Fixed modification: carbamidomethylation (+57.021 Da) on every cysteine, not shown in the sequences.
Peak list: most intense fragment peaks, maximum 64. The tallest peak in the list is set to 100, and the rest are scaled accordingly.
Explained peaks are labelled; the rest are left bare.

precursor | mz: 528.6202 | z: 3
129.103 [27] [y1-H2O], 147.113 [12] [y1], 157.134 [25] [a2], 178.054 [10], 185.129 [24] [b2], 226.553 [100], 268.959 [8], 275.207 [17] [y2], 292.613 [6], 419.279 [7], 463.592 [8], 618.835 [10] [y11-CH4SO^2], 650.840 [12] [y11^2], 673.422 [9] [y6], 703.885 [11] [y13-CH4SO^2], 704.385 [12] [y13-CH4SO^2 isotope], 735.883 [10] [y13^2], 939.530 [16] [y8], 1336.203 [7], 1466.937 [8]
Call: IAVDM[+15.9949]VHEGLIDKK
Certainty: confident, 99%
Close rivals: none in contention
Formula: C69H118N18O22S; Monoisotopic mass: 1582.8389 Da; Intensity explained: 55%; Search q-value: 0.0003; Measured neutral mass: 1582.839 Da

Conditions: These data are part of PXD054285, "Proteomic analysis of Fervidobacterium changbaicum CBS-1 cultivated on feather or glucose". The biological source of the sample is Fervidobacterium changbaicum. Conditions of this sample: strain: CBS-1; genome: CP026721. The protein sample was treated with trypsin for digestion. Instrument of acquisition: Orbitrap Exploris 480.